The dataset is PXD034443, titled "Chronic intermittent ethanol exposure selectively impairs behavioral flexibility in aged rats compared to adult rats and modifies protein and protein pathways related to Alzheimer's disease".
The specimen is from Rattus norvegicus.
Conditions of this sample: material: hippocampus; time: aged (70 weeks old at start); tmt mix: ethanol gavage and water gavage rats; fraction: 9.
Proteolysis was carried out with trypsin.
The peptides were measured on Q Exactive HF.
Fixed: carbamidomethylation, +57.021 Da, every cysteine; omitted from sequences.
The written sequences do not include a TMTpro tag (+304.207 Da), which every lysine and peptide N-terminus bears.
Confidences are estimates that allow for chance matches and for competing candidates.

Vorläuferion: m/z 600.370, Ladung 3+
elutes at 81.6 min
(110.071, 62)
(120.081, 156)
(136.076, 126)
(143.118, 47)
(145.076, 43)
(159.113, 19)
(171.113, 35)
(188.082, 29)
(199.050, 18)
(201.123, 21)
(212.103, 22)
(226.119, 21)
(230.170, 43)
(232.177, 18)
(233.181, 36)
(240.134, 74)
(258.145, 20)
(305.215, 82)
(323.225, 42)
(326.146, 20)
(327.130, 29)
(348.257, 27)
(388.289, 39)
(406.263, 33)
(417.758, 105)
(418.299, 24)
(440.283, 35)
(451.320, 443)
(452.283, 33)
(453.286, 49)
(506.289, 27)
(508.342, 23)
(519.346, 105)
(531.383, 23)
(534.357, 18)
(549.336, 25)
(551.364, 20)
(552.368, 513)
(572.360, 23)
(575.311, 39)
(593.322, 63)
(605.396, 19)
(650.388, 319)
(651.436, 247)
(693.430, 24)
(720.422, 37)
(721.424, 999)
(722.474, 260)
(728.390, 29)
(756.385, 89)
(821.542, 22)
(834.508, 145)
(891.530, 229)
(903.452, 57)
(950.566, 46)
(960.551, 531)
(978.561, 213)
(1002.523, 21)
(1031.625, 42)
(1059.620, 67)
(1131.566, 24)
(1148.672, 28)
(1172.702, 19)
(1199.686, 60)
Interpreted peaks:
- 451.320: y1 +K
- 552.368: y2 +T
- 651.436: y3 +V
- 722.474: y4 +A
- 821.542: y5 +V
- 406.263: b1 +T
- 519.346: b2 +L
- 650.388: b3 +M
- 721.424: b4 +A
- 834.508: b5 +L
- 891.530: b6 +G
- 978.561: b7 +S
- 1148.672: b9 +VA
- 534.357: y2-H2O
- 960.551: b7-H2O
- 1059.620: b8-H2O
- 693.430: a4
- 950.566: a7
- 143.118: internal LG-CO
- 171.113: internal LG
- 201.123: internal VT
- 240.134: internal LGS-H2O
- 258.145: internal LGS
- 305.215: tag ion
Call: TLMALGSVAVTK, almost certain, 99%
Modifications: only the fixed ones
Calculated mass: 1798.0883 Da
Matched intensity: 73%
Bond coverage: 11 of 11
Source protein: Transgelin-3 (Tagln3, P37805)
Precursor neutral mass: 1798.088 Da
Stretches of unproven order: none